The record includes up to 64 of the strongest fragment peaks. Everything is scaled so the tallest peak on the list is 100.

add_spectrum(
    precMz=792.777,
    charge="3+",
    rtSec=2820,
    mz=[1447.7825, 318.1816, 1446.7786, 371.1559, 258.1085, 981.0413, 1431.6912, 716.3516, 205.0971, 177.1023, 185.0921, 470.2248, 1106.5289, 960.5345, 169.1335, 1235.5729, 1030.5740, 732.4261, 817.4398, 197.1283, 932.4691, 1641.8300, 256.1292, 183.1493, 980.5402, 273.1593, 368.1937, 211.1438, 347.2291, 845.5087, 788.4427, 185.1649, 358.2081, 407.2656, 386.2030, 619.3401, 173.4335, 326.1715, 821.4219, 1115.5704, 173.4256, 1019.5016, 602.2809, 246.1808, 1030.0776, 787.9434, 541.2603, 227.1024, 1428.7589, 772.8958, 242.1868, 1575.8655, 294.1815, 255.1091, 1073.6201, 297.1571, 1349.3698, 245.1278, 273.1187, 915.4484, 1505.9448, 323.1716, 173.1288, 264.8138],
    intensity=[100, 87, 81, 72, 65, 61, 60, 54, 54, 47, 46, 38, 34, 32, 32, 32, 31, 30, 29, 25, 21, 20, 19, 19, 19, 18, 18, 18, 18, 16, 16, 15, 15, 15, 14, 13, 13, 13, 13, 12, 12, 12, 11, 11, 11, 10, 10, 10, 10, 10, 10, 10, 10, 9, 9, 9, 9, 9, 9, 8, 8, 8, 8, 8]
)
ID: GFLVGGASLKPEFIDIINSATVK (99%)
PTMs: none | Elemental formula: C110H178N26O32 | Cleavages seen: 12 of 22 | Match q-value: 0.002 | Precursor neutral mass: 2375.309 Da | Termini: one end was not made by the enzyme
Peak assignments: 177.1023 a(2) | 205.0971 b(2) | 246.1808 y(2) | 255.1091 NSA-H2O internal | 273.1187 NSA internal | 318.1816 b(3) | 347.2291 y(3) | 386.2030 INSA internal | 602.2809 PEFID internal | 619.3401 y(6) | 732.4261 y(7) | 787.9434 y(14)^2 | 788.4427 y(14)^2 iso1 | 845.5087 y(8) | 960.5345 y(9) | 980.5402 y(19)^2 | 1030.0776 y(20)^2 | 1073.6201 y(10) | 1446.7786 y(13) | 1447.7825 y(13) iso1

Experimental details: The digestion used trypsin. The mass spectrometer used was Orbitrap Fusion, with HCD as the fragmentation method.